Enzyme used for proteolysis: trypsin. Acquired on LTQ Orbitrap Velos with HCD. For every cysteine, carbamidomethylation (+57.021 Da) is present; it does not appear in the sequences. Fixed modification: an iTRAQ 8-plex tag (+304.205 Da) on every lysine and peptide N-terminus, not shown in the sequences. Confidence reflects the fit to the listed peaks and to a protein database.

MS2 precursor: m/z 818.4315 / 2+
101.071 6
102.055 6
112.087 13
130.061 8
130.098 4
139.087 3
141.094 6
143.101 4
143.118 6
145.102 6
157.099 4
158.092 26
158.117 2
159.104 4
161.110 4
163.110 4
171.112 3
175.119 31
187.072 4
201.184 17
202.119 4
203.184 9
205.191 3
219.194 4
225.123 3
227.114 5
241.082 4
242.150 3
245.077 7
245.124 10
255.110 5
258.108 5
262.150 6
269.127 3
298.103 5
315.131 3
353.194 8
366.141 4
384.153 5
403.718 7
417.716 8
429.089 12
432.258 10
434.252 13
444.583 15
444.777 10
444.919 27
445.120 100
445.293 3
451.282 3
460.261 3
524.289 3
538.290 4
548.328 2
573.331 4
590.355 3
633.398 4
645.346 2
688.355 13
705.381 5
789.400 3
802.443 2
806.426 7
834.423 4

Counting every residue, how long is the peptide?
11 residues.

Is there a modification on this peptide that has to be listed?
No, none.

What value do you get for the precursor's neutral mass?
Subtract 1.00728 from the m/z and multiply the result by 2: 1634.848 Da.

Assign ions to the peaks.
175.119 is y1, 262.150 is y2, 432.258 is y4, 802.443 is y7, 434.252 is b1, 590.355 is b2, 705.381 is b3, 834.423 is b4, 538.290 is b6++, 158.092 is y1-NH3, 245.124 is y2-NH3, 573.331 is b2-NH3, 688.355 is b3-NH3, 806.426 is a4, 315.131 is int. QEG, 101.071 is Q immonium, 102.055 is E immonium, 112.087 is R-NH3 immonium

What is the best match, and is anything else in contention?
ERDELQEGLSR
Estimated probability: 0.99
Competing matches: none in contention

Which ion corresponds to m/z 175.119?
The annotation at m/z 175.119 is y1, which stands for the last residue (R), charge 1+.

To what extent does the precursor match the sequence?
The error is -2.8 ppm relative to the theoretical m/z of 818.4338.